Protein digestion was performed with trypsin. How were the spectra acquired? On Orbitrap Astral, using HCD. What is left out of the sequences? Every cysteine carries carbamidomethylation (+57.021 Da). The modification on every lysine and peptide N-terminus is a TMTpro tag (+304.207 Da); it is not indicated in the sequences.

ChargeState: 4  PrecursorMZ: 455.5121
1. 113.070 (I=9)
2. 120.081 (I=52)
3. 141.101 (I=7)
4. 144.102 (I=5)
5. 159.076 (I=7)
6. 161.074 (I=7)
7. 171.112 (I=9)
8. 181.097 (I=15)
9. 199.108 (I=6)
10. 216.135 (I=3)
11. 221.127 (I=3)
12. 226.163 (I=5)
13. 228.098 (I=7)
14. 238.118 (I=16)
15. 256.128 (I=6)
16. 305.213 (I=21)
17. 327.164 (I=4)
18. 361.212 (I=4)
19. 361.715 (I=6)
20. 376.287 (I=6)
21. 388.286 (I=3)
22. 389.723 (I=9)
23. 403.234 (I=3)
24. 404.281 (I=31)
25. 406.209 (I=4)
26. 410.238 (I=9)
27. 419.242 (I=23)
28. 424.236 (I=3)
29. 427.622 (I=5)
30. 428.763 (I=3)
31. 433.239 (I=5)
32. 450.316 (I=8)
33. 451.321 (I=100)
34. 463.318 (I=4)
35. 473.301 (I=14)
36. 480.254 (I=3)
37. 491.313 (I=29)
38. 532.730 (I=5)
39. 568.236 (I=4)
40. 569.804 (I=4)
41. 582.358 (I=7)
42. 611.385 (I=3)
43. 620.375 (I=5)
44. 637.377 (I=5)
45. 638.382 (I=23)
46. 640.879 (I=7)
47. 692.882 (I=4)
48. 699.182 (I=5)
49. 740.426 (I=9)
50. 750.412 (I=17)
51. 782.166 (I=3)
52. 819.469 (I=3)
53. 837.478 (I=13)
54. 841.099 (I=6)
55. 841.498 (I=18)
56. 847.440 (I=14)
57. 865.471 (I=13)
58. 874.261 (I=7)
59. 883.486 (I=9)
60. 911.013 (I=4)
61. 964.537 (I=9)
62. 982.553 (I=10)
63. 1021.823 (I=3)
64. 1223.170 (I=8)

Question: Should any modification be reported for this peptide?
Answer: No, nothing to report.

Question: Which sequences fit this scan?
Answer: VSFTGSVPTGMK
Probability: 0.99

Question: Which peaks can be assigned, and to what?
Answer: 120.081 (immonium F), 159.076 (internal-TG), 171.112 (internal-PT-CO), 181.097 (internal-PT-H2O), 199.108 (internal-PT), 226.163 (y1++), 238.118 (internal-PTG-H2O), 256.128 (internal-PTG), 305.213 (whole tag), 361.715 (y4-H2O++), 376.287 (a1), 404.281 (b1), 410.238 (y5-H2O++), 419.242 (y5++), 451.321 (y1), 463.318 (a2), 473.301 (b2-H2O), 491.313 (b2), 582.358 (y2), 620.375 (b3-H2O), 638.382 (b3), 740.426 (y4), 819.469 (y5-H2O), 837.478 (y5), 865.471 (b6-H2O), 883.486 (b6), 964.537 (b7-H2O), 982.553 (b7)

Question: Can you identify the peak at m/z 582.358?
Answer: m/z 582.358 is assigned as y2, that is, the last 2 residues (MK), charge 1+.

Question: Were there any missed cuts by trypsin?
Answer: Missed sites: 0.